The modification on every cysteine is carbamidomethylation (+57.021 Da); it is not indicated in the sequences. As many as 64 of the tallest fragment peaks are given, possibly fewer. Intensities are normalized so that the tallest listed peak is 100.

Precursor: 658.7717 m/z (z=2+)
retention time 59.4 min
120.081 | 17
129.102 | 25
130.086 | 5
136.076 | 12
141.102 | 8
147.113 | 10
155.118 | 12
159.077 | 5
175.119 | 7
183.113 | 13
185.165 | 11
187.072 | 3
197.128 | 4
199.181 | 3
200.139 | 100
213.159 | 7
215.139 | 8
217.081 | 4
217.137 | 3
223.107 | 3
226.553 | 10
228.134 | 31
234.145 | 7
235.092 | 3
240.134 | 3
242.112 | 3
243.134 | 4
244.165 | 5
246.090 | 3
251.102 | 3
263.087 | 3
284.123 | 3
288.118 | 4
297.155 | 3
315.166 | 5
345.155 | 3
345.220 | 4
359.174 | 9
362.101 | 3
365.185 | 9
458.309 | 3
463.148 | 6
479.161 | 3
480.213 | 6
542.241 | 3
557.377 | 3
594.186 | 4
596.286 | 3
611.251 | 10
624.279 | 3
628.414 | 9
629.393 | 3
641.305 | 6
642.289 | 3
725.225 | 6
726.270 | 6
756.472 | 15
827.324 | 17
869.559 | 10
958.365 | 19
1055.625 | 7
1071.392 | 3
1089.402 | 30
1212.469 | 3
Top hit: NIMMTN[Deamidated]MDMSK
Reliability: 99%
PTMs: deamidation on N6
Chemical formula: C51H89N13O19S4
Error: +0.6 ppm
Explained intensity: 54%
Bond coverage: 8 of 10
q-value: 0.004
Protein's organism: Fervidobacterium pennivorans
Precursor neutral mass: 1315.529 Da
Assigned peaks:
120.081 | 17 = n/a
129.102 | 25 = y(1)-H2O
130.086 | 5 = y(1)-NH3
136.076 | 12 = n/a
141.102 | 8 = n/a
147.113 | 10 = y(1)
155.118 | 12 = n/a
159.077 | 5 = n/a
175.119 | 7 = n/a
183.113 | 13 = n/a
185.165 | 11 = n/a
187.072 | 3 = n/a
197.128 | 4 = n/a
199.181 | 3 = n/a
200.139 | 100 = a(2)
213.159 | 7 = n/a
215.139 | 8 = n/a
217.081 | 4 = internal-TN[Deamidated]
217.137 | 3 = n/a
223.107 | 3 = n/a
226.553 | 10 = n/a
228.134 | 31 = b(2)
234.145 | 7 = y(2)
235.092 | 3 = internal-MM-CO
240.134 | 3 = n/a
242.112 | 3 = n/a
243.134 | 4 = n/a
244.165 | 5 = n/a
246.090 | 3 = n/a
251.102 | 3 = n/a
263.087 | 3 = internal-MM
284.123 | 3 = n/a
288.118 | 4 = n/a
297.155 | 3 = n/a
315.166 | 5 = n/a
345.155 | 3 = n/a
345.220 | 4 = n/a
359.174 | 9 = b(3)
362.101 | 3 = internal-N[Deamidated]MD
365.185 | 9 = y(3)
458.309 | 3 = n/a
463.148 | 6 = internal-TN[Deamidated]MD
479.161 | 3 = internal-MMTN[Deamidated]
480.213 | 6 = y(4)
542.241 | 3 = n/a
557.377 | 3 = n/a
594.186 | 4 = n/a
596.286 | 3 = n/a
611.251 | 10 = y(5)
624.279 | 3 = n/a
628.414 | 9 = n/a
629.393 | 3 = n/a
641.305 | 6 = n/a
642.289 | 3 = n/a
725.225 | 6 = n/a
726.270 | 6 = n/a
756.472 | 15 = n/a
827.324 | 17 = y(7)
869.559 | 10 = n/a
958.365 | 19 = y(8)
1055.625 | 7 = n/a
1071.392 | 3 = y(9)-H2O
1089.402 | 30 = y(9)
1212.469 | 3 = n/a

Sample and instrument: The sample under study is from Fervidobacterium pennivorans DSM 9078. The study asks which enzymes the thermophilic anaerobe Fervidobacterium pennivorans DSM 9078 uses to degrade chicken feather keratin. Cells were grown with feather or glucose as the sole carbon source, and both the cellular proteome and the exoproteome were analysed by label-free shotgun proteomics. The digest was prepared with trypsin. Acquired on Orbitrap Exploris 480.